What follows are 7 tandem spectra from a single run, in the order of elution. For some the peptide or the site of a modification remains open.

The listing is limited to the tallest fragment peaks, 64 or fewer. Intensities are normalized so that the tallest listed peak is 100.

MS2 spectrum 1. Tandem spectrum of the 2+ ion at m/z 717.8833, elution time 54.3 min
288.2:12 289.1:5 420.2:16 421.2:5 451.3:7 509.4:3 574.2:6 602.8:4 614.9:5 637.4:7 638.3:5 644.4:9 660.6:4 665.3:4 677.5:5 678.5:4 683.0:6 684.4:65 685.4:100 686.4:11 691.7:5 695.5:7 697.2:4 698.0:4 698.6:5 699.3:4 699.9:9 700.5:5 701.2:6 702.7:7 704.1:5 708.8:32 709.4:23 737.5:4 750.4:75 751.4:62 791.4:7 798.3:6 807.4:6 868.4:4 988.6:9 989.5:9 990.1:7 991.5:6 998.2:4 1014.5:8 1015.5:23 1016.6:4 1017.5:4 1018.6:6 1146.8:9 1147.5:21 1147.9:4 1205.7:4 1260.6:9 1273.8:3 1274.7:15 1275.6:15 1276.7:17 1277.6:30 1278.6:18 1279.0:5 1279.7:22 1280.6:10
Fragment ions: y2 +LR at 288.2; y6 at 684.4; y9 +SQD at 1014.5; b1 +(tmtpro)-D at 420.2; b4 +SQD at 750.4; b5 +G at 807.4; b7 +PI at 1017.5; b8 +E at 1146.8; prec-H2O^2 at 708.8; prec-NH3^2 at 709.4; b1 13C at 421.2
Suggested sequence: (tmtpro)-DSQDGPIELR isolated at M+1 - fairly high
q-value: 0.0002

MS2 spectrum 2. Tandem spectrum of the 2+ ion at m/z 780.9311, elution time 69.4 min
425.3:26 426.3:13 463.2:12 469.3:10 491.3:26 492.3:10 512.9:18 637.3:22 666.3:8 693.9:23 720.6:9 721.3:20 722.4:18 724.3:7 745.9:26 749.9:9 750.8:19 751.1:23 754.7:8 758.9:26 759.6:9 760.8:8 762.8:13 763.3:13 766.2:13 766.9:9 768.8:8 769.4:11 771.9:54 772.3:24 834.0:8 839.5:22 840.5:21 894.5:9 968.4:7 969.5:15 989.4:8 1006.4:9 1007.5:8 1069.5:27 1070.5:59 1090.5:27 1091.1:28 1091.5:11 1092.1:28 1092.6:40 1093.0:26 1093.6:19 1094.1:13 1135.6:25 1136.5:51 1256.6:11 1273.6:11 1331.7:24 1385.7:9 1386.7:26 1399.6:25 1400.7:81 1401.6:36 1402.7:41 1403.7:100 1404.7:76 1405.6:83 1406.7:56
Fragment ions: y3 +HLR at 425.3; y7 at 839.5; y8 +E at 968.4; y9 +T at 1069.5; b1 +(tmtpro)-W at 491.3; b3 +TE at 721.3; b6 +ATL at 1006.4; b7 +E at 1135.6; b9 +HL at 1385.7; a1 at 463.2; prec-H2O^2 at 771.9; b1 13C at 492.3
Suggested sequence: (tmtpro)-WTEATLEHLR isolated at M+1 - high
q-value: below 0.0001

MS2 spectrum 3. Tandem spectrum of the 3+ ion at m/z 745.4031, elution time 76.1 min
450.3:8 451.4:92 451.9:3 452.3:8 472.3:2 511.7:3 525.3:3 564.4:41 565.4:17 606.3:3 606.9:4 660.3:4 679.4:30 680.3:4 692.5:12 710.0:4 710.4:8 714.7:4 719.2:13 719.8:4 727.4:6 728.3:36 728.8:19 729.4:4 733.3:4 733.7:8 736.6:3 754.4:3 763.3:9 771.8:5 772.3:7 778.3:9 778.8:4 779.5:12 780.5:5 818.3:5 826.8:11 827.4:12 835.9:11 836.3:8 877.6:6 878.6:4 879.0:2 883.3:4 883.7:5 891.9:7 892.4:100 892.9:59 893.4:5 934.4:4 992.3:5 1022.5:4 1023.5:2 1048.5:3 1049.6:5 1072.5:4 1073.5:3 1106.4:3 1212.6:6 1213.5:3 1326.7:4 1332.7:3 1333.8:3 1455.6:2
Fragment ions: y1 +K(tmtpro) at 451.4; y2 +I at 564.4; y3 +Q at 692.5; y4 +S at 779.5; y6 +NE at 1022.5; y11^2 at 778.3; y13^2 +LN at 891.9; b5 at 877.6; b7 +GN(deam) at 1049.6; b7^2 at 525.3; b8 +Y at 1212.6; b8^2 at 606.9; b9 +N at 1326.7; b10^2 +E at 728.3; b13^2 +SQI at 892.9; b10-H2O^2 at 719.2; b3 or y9^2 at 679.4; b11-H2O^2 or b11-NH3^2 at 763.3; b12^2 or y12^2 at 835.9; y4 13C at 780.5; b5 13C at 878.6; y6 13C at 1023.5; b8 13C at 1213.5
Suggested sequence: (tmtpro)-FLNPTGN(deam)YNESQIK(tmtpro) - fairly high or (tmtpro)-FLN(deam)PTGNYNESQIK(tmtpro) - very low
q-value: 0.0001

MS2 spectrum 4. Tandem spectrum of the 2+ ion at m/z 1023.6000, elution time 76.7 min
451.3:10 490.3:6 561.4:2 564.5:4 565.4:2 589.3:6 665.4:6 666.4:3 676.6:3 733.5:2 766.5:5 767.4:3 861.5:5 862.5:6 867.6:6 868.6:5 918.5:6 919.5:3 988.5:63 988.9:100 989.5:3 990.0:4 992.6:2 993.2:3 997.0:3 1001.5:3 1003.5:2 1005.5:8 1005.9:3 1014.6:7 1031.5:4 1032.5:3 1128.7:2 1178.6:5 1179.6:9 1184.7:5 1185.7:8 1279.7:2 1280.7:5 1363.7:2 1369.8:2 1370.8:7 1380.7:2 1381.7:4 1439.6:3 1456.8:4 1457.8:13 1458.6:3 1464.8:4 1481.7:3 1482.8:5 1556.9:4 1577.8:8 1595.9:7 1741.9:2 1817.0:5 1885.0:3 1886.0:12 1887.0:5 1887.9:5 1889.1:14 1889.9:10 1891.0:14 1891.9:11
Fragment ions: y1 +K(tmtpro) at 451.3; y3 +TL at 665.4; y4 +T at 766.5; y5 +T at 867.6; y8 +GLF at 1184.7; y10 +GQ at 1369.8; y11 +S at 1456.8; b2 +(tmtpro)-GQ at 490.3; b3 +V at 589.3; b5 +SG at 733.5; b6 +Q at 861.5; b7 +G at 918.5; b8 +L at 1031.5; b9 +F at 1178.6; b10 +T at 1279.7; b11 +T at 1380.7; b12 +T at 1481.7; b11-NH3 at 1363.7; b12-NH3 at 1464.8; b13-NH3 at 1577.8; a3 at 561.4; y3 13C at 666.4; y4 13C at 767.4; b7 13C at 919.5; b8 13C at 1032.5
Suggested sequence: (tmtpro)-GQVSGQGLFTTTLK(tmtpro) isolated at M+1 - fairly high or (tmtpro)-GQVSGQ(deam)GLFTTTLK(tmtpro) - very low
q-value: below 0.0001

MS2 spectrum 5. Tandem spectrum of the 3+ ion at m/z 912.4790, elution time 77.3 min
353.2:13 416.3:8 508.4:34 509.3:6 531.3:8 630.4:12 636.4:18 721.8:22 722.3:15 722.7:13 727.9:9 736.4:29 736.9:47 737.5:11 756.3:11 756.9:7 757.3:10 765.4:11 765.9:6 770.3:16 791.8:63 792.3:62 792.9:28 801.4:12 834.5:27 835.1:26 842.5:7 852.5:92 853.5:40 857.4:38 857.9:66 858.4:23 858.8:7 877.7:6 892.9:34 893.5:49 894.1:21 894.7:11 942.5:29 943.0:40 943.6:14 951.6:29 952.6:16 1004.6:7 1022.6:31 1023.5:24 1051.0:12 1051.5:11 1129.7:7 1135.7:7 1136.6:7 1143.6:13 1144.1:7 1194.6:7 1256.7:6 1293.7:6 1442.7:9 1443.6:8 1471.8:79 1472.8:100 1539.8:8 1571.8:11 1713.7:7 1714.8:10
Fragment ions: y2 +GK(tmtpro) at 508.4; y3 +Q at 636.4; y4 +T at 737.5; y5 +N(deam) at 852.5; y6 +V at 951.6; y7 +A at 1022.6; y8 +I at 1135.7; y10 +SA at 1293.7; b8 at 1143.6; b9 +L at 1256.7; b11 +DA at 1442.7; b11^2 at 721.8; b12^2 +S at 765.4; b13^2 +A at 801.4; b14 +I at 1713.7; b14^2 at 857.9; b15^2 +A at 892.9; b16^2 +V at 942.5; y5-H2O at 834.5; y7-H2O at 1004.6; b12-H2O^2 at 756.3; b13-H2O^2 at 791.8; y2 13C at 509.3; y5 13C at 853.5; y6 13C at 952.6; y7 13C at 1023.5; b11 13C at 1443.6
Suggested sequence: (tmtpro)-TTTGTDFDLDASAIAVN(deam)TQGK(tmtpro) - high

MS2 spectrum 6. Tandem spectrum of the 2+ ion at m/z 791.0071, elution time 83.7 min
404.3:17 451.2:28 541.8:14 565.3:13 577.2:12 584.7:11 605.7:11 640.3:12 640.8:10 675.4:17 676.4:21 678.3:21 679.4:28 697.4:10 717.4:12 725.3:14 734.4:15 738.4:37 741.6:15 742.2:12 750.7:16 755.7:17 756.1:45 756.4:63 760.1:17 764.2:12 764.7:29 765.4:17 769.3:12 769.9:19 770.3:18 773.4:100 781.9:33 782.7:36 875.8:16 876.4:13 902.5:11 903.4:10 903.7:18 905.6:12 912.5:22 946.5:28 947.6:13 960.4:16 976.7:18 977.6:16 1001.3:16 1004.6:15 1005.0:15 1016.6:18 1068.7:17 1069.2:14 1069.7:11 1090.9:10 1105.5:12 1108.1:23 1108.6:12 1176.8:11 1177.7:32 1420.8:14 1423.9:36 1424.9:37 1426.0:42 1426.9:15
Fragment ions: y1 +K(tmtpro) at 451.2; y2 +N at 565.3; y3 +L at 678.3; y5 +QV at 905.6; y6 +A at 976.7; y8 +SL at 1176.8; b1 +(tmtpro)-V at 404.3; b4 +SLA at 675.4; b6 +QV at 902.5
Suggested sequence: (tmtpro)-VSLAQVLNK(tmtpro) isolated at M+1 - medium

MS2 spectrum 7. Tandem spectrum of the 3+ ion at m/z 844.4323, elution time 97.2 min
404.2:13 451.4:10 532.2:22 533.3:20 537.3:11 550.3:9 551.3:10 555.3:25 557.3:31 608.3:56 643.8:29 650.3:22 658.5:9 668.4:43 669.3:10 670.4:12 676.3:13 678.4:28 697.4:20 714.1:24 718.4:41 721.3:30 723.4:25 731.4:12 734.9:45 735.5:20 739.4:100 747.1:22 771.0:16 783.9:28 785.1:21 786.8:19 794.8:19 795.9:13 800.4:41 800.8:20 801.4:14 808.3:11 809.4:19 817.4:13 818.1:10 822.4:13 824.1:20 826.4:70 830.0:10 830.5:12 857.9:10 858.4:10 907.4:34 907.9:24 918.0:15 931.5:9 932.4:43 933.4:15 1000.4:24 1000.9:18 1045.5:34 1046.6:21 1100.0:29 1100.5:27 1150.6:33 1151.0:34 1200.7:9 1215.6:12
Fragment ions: y4 at 404.2; y5 +Q at 532.2; y6 +W at 718.4; y7 +V at 817.4; y8 +D at 932.4; y9 +I at 1045.5; y15^2 at 830.0; b9 at 1215.6; b10^2 +A at 643.8; b13^2 +SLI at 800.4; b14^2 +D at 857.9; b15^2 +V at 907.4; b18^2 +WQA at 1100.0; b19^2 +T at 1151.0; b4-NH3 at 670.4; b12-H2O^2 at 734.9; b16^2 or y19^2 at 1000.4; y8 13C at 933.4; y9 13C at 1046.6
Suggested sequence: (tmtpro)-NNPGADDNIASLIDVWQATGR - fairly high
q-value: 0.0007

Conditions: In terms of species, the sample is from Streptomyces formicae. The study examines how the formicamycin biosynthetic gene cluster in Streptomyces formicae is regulated by its pathway-specific regulators, including the redox-sensitive MarR-family repressor ForJ. Whole-cell proteomics compared wild type with a forJ deletion mutant grown on solid medium, using TMT16plex multiplexing with high-pH reversed-phase fractionation. enzyme=trypsin. The measurements used Orbitrap Eclipse as the mass spectrometer and CID for fragmentation. Fragment m/z values are accurate only to about 0.5.